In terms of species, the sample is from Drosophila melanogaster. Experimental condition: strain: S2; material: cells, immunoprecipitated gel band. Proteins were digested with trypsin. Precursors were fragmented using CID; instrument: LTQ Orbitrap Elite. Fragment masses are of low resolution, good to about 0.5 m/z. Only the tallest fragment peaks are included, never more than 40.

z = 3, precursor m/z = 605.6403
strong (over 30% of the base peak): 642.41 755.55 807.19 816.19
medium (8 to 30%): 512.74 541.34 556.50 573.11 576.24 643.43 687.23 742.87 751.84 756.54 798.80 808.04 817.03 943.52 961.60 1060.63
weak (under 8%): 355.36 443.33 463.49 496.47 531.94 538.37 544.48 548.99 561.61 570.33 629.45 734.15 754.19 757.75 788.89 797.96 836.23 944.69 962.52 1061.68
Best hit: AIEEDKSSTVLTADHAK 99%
Chemical formula: C76H127N21O30
Mass error: -3.7 ppm
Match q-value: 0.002
From protein: Kismet, isoform C (kis, B7Z002)
Residues: 1774-1790
Observed mass: 1813.899 Da
Residues whose order the peaks leave open: A1-I2, D5-T9, A13-D14, H15-K17
Ion assignments:
355.36 y(3)
443.33 b(4)
541.34 y(5)
556.50 y(11)-H2O++
642.41 y(6)
643.43 y(6) M+1
687.23 y(13)++
751.84 y(14)++
755.55 y(7)
756.54 y(7) M+1
807.19 y(15)-H2O++
816.19 y(15)++
943.52 b(9)-H2O
944.69 b(9)-H2O M+1
961.60 b(9)
962.52 b(9) M+1
1060.63 b(10)
1061.68 b(10) M+1